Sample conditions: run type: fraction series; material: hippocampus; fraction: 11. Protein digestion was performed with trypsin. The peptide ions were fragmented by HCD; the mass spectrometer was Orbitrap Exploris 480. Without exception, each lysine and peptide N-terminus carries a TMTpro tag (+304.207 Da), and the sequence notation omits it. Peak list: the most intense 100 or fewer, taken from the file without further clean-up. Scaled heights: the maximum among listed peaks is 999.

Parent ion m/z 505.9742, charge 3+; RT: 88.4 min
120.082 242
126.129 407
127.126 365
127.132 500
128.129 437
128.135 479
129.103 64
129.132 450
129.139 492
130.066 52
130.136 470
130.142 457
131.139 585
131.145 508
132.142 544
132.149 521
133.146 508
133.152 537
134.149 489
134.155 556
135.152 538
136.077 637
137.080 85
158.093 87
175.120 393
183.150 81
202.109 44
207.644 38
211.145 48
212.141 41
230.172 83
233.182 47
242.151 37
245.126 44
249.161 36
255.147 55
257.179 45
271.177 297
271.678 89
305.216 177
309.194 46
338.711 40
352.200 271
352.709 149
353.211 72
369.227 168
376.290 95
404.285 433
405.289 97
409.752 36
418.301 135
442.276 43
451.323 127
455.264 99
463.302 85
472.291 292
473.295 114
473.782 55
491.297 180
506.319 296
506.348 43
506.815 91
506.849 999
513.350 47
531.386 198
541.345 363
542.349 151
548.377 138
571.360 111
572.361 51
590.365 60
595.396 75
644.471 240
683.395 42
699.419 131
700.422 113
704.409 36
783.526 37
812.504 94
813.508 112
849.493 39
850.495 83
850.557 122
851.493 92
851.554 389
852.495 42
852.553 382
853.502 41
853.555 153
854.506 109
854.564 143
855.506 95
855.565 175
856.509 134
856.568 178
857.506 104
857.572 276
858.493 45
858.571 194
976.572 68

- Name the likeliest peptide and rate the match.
  VHYLQVPLSR
Estimated probability: 0.99

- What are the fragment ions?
  175.120 -> y1, 472.291 -> y4, 571.360 -> y5, 699.419 -> y6, 812.504 -> y7, 404.285 -> b1, 541.345 -> b2, 271.177 -> b2^2+, 704.409 -> b3, 352.709 -> b3^2+, 158.093 -> y1-17, 245.126 -> y2-17, 455.264 -> y4-17, 376.290 -> a1, 513.350 -> a2, 136.077 -> Y immonium, 305.216 -> whole tag, 126.129 -> reporter ion, 127.126 -> reporter ion, 127.132 -> reporter ion, 128.129 -> reporter ion, 128.135 -> reporter ion, 129.132 -> reporter ion, 129.139 -> reporter ion, 130.136 -> reporter ion, 130.142 -> reporter ion, 131.139 -> reporter ion, 131.145 -> reporter ion, 132.142 -> reporter ion, 132.149 -> reporter ion, 133.146 -> reporter ion, 133.152 -> reporter ion, 134.149 -> reporter ion, 134.155 -> reporter ion, 135.152 -> reporter ion, 137.080 -> Y immonium M+1, 271.678 -> b2^2+ M+1, 353.211 -> b3^2+ M+1, 405.289 -> b1 M+1, 473.295 -> y4 M+1, 542.349 -> b2 M+1, 572.361 -> y5 M+1, 700.422 -> y6 M+1

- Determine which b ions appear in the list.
  b1, b2 and b3.

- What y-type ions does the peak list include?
  y1, y4, y5, y6 and y7.

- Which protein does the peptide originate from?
  Probable G-protein coupled receptor 162 (Gpr162, Q3UN16), residues 401 to 410.